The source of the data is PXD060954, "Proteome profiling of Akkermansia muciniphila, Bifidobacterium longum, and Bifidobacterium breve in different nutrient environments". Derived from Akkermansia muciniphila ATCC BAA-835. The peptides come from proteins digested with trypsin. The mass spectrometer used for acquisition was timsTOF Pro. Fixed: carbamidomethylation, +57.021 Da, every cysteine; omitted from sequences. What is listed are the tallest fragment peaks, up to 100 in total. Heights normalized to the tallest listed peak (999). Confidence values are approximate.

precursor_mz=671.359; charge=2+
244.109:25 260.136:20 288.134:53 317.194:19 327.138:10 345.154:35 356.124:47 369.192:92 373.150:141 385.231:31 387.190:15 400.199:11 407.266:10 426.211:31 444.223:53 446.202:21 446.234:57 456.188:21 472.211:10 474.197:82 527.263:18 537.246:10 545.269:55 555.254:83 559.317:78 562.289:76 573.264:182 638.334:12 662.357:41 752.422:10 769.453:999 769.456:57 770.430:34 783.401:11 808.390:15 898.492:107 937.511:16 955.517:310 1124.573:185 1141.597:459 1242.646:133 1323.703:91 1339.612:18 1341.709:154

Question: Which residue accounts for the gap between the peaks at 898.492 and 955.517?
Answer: Delta = 57.025; match: glycine (G) (residue mass 57.021).

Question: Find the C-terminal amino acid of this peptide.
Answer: That is arginine (R).

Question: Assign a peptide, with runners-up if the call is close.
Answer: VTWGEPIIEAAR - 0.99

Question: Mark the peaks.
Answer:
244.109 internal WG
288.134 internal TW
317.194 y3+
345.154 internal TWG
369.192 b3-H2O+
373.150 internal WGE
385.231 y7++
426.211 b4-H2O+
444.223 b4+
446.234 y4+
474.197 internal TWGE
545.269 a5+
555.254 b5-H2O+
559.317 y5+
573.264 b5+
662.357 parent-H2O++
752.422 y7-NH3+
769.456 y7+
783.401 b7+
898.492 y8+
937.511 y9-H2O+
955.517 y9+
1124.573 y10-NH3+
1141.597 y10+
1242.646 y11+
1341.709 parent+